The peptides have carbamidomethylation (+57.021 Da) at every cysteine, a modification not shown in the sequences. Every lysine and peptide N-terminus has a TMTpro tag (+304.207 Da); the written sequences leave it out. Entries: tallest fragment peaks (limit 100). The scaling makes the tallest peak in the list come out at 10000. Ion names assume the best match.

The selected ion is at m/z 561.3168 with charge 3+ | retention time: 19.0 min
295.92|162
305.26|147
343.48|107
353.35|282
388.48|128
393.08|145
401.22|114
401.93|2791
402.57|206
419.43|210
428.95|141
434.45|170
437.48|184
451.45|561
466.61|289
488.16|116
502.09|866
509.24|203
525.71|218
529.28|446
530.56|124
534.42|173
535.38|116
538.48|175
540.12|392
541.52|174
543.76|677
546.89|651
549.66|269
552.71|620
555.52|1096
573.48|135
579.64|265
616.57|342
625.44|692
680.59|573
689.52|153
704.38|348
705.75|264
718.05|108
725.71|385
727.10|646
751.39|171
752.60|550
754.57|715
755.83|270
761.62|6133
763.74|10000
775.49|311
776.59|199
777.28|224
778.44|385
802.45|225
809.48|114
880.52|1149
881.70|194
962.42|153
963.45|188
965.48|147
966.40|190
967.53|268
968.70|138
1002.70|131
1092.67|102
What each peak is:
451.45 y1
579.64 y2
680.59 y3
880.52 y5
546.89 y7²⁺
802.45 b4
401.93 b4²⁺
502.09 b6²⁺
555.52 prec-H2O³⁺
881.70 y5 13C
First choice: ERPDAETQK (firm, 99%)
Modified residues: only the fixed ones
Share of listed intensity explained: 22%
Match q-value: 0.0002
Protein match: Ubiquitin carboxyl-terminal hydrolase 4 (USP4, Q13107)
Taxon: Homo sapiens
Observed mass: 1680.929 Da

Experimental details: The origin of the sample is Homo sapiens. Conditions of this sample: material: cultured cells; health: pancreatic ductal adenocarcinoma (KRAS mutant); extract: total peptides (global proteome); multiplexed conditions: SCH772984 1 uM vs vehicle (DMSO), 1 h and 24 h; fraction: 8. Protease used: trypsin. Fragment spectra were generated by CID and measured on Orbitrap Fusion Lumos. Fragment tolerance: 0.5 m/z.